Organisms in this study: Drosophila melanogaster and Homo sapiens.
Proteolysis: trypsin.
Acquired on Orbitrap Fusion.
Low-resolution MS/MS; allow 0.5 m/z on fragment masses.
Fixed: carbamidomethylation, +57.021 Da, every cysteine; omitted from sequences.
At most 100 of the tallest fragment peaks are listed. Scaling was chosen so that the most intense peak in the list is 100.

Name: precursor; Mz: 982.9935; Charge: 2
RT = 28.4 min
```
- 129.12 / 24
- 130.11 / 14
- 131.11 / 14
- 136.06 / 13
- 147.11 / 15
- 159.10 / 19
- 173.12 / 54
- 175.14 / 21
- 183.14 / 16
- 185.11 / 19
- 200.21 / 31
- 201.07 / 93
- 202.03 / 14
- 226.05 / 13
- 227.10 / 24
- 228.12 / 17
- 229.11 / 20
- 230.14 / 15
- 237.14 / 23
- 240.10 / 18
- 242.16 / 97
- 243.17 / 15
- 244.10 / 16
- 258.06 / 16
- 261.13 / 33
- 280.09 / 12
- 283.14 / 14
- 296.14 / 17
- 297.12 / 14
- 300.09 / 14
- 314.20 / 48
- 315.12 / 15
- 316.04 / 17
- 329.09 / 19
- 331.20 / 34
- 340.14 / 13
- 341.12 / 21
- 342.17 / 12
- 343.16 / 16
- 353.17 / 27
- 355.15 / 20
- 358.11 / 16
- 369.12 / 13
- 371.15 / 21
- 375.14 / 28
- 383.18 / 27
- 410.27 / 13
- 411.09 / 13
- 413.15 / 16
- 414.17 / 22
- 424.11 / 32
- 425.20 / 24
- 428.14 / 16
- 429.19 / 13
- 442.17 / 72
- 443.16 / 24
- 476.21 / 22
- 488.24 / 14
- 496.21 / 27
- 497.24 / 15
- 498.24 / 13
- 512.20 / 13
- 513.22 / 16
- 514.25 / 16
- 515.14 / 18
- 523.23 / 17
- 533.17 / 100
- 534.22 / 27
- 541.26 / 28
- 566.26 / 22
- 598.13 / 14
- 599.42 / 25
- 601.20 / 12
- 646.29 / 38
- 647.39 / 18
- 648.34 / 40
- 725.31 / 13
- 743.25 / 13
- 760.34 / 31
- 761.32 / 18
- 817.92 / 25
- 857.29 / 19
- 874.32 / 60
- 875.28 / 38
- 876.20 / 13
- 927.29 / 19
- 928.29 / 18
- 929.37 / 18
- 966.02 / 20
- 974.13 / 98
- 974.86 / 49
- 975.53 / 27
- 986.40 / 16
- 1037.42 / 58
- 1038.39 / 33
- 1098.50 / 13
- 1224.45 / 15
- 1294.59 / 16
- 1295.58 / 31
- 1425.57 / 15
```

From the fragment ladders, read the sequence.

Taking the precursor at m/z 982.9935 with its charge of 2+, we get a neutral mass of 1963.972 Da.

y ladder, read from the C-terminal end, beginning with water plus a proton (19.018):
y1 147.11: +128.09 = K/Q
y2 261.13: +114.02 = N
y3 375.14: +114.01 = N
y4 476.21: +101.07 = T
y5 533.17: +56.96 = G
y6 646.29: +113.12 = L/I
y7 760.34: +114.05 = N
y8 874.32: +113.98 = N
y9 1037.42: +163.10 = Y
Between the last y ion and the whole peptide (MH+): 927.56 = a gap that this step does not resolve

b ladder, starting at 1.007 for a proton, read from the N-terminus:
b2 201.07: +200.06 = possibly A + E, or L/I + S, or T + V
b3 314.20: +113.13 = L/I
b4 442.17: +127.97 = K/Q
b5 541.26: +99.09 = V

Between the cleavages of b 541.26 and y 1037.42, by the precursor mass: 387.31 = a gap that this step does not resolve

The steps fix [200.06]L(K/Q)V[387.31]YNNLGTNN(K/Q), where a mass stands for residues that they leave open. L = Leu or Ile.

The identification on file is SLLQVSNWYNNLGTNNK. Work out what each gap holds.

200.06 Da is SL, whose residues add up to 200.116.
387.31 Da is SNW, whose residues add up to 387.154.
Total: 1963.975 Da calculated, 1963.972 Da from the precursor.

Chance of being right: 99%
Fragment annotation:
y1 147.11
y2 261.13
y3 375.14
y4 476.21
y5 533.17
y6 646.29
y7 760.34
y8 874.32
y9 1037.42
b2 201.07
b3 314.20
b4 442.17
b5 541.26
y1-H2O 129.12
y2-NH3 244.10
y3-NH3 358.11
b2-H2O 183.14
b3-H2O 296.14
b4-H2O 424.11
b5-H2O 523.23
b7-NH3 725.31
a2 173.12
a4 414.17
a5 513.22
precursor-H2O²⁺ 974.13
Y immonium 136.06
W immonium 159.10
b4+i 443.16
y5+i 534.22
y6+i 647.39
y7+i 761.32
y8+i 875.28
y9+i 1038.39